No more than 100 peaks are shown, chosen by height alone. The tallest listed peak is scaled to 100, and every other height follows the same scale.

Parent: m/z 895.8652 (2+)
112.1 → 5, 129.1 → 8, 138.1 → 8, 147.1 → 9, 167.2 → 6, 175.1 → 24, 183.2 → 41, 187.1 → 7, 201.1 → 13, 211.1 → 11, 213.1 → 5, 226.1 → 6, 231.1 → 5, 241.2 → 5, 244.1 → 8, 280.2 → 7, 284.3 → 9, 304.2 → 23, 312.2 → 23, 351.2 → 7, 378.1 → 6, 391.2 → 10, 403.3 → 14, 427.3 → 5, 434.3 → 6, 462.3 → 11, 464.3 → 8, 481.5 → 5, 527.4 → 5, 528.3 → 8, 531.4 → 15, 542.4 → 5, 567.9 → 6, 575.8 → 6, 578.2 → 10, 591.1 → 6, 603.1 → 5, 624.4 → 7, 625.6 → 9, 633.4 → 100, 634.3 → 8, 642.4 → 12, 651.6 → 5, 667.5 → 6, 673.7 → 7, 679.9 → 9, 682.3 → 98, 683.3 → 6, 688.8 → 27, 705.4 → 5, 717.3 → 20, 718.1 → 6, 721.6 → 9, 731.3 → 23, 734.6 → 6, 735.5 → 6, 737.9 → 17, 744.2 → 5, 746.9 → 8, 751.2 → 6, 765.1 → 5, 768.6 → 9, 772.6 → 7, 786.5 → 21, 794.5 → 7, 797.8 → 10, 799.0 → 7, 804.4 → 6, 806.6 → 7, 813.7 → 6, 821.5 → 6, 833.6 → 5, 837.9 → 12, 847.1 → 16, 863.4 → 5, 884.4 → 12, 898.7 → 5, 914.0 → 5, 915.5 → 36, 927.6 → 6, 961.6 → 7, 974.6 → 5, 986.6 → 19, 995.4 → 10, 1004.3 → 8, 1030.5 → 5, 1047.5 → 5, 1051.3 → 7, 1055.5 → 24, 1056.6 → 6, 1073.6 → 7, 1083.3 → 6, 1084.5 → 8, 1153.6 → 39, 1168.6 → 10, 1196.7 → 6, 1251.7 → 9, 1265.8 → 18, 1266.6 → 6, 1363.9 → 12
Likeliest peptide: VTEPIS(+79.97)AES(+79.97)GEQVER [secure]
Modifications: phosphorylation on S6 and phosphorylation on S9; Chemical formula: C67H113N19O34P2; Monoisotopic mass: 1789.7173 Da; Precursor neutral mass: 1789.716 Da
Fragment assignments:
y1: 175.1
b2-H2O: 183.2
b2: 201.1
y2: 304.2
b3-H2O: 312.2
y3: 403.3
b4: 427.3
y4: 531.4
y5-H2O: 642.4
y12-H3PO4^2+: 682.3
y6: 717.3
y12^2+: 731.3
y13-H3PO4^2+: 746.9
y7-H3PO4: 786.5
parent-H3PO4^2+: 847.1
y7: 884.4
y8-H3PO4: 915.5
y9-H3PO4: 986.6
y8-H2O: 995.4
y9: 1084.5
y10-H3PO4: 1153.6

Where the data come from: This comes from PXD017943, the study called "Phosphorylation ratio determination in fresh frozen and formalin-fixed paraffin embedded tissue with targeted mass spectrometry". In terms of species, the sample is from Homo sapiens. Sample conditions: material: fresh frozen brain tissue; clinical group: glioblastoma multiforme. Which instrument? Orbitrap Fusion Lumos. MS2 resolution: low (0.5 m/z tolerance).